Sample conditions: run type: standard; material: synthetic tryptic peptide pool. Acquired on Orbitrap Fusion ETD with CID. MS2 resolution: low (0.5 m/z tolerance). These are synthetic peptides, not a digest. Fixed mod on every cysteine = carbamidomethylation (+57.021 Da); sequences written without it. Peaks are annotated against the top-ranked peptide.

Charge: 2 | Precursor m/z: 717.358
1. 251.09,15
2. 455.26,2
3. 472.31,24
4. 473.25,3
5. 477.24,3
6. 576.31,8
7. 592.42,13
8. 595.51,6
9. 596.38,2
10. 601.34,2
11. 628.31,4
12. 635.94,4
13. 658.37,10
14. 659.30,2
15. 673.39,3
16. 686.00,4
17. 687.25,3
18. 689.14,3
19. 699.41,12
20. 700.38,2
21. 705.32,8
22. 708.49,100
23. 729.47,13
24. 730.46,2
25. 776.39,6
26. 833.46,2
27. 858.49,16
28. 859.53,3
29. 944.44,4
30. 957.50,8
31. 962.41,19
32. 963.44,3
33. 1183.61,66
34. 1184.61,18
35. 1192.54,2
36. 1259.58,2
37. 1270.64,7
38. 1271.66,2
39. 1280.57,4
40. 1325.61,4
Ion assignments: 472.31 is y4, 601.34 is y5 +E, 658.37 is y6 +G, 729.47 is y7 +A, 858.49 is y8 +E, 957.50 is y9 +V, 1183.61 is y11 +PE, 592.42 is y11 2+, 1270.64 is y12 +S, 635.94 is y12 2+, 251.09 is b2 +(+26)-HS, 477.24 is b4 +PE, 576.31 is b5 +V, 705.32 is b6 +E, 776.39 is b7 +A, 833.46 is b8 +G, 962.41 is b9 +E, 1259.58 is b12 +PSL, 455.26 is y4-NH3, 944.44 is b9-H2O, 708.49 is p-H2O 2+, 473.25 is y4 M+1, 659.30 is y6 M+1, 730.46 is y7 M+1, 859.53 is y8 M+1, 963.44 is b9 M+1, 1184.61 is y11 M+1, 1271.66 is y12 M+1
Ranking: {"(+26)-HSPEVEAGEPSLR": "moderate"}
Observed mass: 1432.701 Da